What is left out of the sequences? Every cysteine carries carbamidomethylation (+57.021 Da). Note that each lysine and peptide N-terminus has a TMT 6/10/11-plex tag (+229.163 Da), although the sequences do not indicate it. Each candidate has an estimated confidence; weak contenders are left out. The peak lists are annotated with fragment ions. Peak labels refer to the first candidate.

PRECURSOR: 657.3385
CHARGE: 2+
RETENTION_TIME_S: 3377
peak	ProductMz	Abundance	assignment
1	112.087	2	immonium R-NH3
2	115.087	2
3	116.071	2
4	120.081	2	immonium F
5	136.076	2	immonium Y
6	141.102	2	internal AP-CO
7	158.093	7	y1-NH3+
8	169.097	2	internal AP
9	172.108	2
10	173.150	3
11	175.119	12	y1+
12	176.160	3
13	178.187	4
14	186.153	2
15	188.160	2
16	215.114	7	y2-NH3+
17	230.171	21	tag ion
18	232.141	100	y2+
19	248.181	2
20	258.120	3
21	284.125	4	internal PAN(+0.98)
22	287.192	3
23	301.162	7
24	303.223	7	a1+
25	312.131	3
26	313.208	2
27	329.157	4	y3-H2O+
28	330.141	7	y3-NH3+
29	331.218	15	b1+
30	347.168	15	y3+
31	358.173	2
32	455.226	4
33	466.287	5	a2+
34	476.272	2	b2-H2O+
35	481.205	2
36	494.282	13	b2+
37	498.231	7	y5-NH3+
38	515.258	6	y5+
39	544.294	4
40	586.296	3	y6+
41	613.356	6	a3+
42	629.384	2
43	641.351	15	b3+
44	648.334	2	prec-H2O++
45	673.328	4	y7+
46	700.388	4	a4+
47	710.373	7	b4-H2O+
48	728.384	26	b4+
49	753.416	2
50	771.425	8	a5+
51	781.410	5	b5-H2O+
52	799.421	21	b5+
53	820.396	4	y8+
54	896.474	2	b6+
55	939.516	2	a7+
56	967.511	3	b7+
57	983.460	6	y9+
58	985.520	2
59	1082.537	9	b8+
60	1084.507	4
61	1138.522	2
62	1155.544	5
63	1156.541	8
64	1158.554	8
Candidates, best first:
  TYFSAPAN(+0.98)GR	99%
Modifications: deamidation on N8; Chemical formula: C56[13C]4H89N14[15N]O18; Mass error: +0.8 ppm; Matched intensity: 81%; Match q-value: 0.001; Protein's organism: Homo sapiens; Neutral mass: 1312.662 Da

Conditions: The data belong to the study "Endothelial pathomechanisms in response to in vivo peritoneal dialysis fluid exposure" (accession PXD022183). This one is from Homo sapiens. The proteins underwent trypsin digestion. Precursors were fragmented using HCD; instrument: Q Exactive.